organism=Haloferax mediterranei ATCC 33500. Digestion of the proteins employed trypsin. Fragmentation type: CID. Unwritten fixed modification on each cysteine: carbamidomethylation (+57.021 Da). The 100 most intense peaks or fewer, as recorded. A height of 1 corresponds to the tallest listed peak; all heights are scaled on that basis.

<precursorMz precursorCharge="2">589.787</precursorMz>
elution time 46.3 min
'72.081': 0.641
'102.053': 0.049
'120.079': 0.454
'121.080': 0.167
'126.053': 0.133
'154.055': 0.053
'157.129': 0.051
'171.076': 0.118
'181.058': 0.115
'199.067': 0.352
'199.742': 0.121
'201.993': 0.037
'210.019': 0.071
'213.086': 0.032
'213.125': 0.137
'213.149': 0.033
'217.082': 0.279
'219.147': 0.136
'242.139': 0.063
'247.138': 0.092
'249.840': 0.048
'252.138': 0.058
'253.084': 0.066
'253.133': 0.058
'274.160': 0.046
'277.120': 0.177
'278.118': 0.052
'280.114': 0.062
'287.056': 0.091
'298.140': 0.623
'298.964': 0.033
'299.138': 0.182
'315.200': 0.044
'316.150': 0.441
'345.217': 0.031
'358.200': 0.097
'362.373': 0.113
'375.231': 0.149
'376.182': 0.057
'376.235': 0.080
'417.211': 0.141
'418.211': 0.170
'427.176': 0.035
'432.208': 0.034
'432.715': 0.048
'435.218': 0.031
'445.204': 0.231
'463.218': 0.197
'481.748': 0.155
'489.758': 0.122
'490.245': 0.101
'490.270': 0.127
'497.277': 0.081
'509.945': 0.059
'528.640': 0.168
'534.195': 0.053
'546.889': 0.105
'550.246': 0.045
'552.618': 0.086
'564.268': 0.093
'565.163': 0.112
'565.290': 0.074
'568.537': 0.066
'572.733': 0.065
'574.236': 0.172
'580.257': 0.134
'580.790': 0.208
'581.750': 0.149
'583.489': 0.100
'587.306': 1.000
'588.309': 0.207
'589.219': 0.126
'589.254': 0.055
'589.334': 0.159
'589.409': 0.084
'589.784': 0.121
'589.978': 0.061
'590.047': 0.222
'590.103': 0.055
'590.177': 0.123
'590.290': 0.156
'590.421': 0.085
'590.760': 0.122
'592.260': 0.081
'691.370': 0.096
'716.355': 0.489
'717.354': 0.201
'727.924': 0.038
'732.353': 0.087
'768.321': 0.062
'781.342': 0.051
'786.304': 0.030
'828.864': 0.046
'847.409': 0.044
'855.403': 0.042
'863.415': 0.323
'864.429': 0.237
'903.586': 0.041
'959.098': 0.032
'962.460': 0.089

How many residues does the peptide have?
It has 10 residues.

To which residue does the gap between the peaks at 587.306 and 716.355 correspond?
The gap amounts to 129.049; the matching residue is glutamate (E) at residue mass 129.043.

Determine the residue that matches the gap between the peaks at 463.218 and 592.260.
Difference 129.042, in line with glutamate (E) (residue mass 129.043).

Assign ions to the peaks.
y3 = 375.231, y4 = 490.270, y5 = 587.306, y6 = 716.355, y7 = 863.415, y7++ = 432.208, y8++ = 481.748, b2 = 217.082, b3 = 316.150, b4 = 463.218, b5 = 592.260, y3-NH3 = 358.200, b2-H2O = 199.067, b3-H2O = 298.140, b4-H2O = 445.204, a1 = 102.053, a5 = 564.268, precursor-H2O++ = 580.790, precursor++ = 589.784, int. PD = 213.086, int. FE = 277.120, V immonium = 72.081, F immonium = 120.079, y3 M+1 = 376.235, y5 M+1 = 588.309, y6 M+1 = 717.354

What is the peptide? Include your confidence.
ESVFEPDVTR - 0.99

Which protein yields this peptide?
Cyclase/dehydrase (HFX_0187, I3R118), residues 58 to 67.